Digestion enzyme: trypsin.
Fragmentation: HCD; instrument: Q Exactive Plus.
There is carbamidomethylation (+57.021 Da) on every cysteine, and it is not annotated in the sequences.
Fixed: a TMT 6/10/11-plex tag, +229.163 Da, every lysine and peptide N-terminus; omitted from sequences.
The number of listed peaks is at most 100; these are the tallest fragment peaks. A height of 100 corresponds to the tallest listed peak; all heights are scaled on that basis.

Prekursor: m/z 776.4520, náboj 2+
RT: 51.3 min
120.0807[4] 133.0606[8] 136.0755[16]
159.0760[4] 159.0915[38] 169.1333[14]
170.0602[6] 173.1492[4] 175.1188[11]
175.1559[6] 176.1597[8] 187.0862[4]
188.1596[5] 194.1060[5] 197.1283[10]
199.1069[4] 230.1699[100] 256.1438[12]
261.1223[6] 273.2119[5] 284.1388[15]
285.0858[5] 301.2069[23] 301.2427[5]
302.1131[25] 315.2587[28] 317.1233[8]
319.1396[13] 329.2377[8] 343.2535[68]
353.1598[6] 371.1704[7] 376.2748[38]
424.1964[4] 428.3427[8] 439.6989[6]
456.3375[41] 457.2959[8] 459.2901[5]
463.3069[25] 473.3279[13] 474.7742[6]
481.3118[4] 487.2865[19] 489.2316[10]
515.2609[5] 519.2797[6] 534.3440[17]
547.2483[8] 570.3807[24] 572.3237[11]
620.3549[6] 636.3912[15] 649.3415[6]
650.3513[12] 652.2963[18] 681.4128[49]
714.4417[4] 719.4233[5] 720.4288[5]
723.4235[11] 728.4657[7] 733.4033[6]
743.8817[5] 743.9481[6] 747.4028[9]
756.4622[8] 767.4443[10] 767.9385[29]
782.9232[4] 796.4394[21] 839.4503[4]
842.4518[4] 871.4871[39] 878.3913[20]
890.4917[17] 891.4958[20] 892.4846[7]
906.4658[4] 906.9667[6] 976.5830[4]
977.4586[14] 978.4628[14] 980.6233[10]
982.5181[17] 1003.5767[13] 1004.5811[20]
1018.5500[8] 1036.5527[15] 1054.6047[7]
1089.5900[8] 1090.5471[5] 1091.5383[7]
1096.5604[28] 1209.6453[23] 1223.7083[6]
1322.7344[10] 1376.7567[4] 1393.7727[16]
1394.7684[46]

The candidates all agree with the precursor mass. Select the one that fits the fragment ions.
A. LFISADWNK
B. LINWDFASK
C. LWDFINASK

Result: B, LINWDFASK.

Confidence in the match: secure
Interpreted peaks:
y1: 376.2748
y2: 463.3069
y3: 534.3440
y4: 681.4128
y5: 796.4394
y6: 982.5181
y7: 1096.5604
y8: 1209.6453
b1: 343.2535
b2: 456.3375
b3: 570.3807
b4: 756.4622
b5: 871.4871
b6: 1018.5500
b7: 1089.5900
a1: 315.2587
a2: 428.3427
a4: 728.4657
precursor-H2O++: 767.4443
precursor-NH3++: 767.9385
F immonium: 120.0807
W immonium: 159.0915
intact tag: 230.1699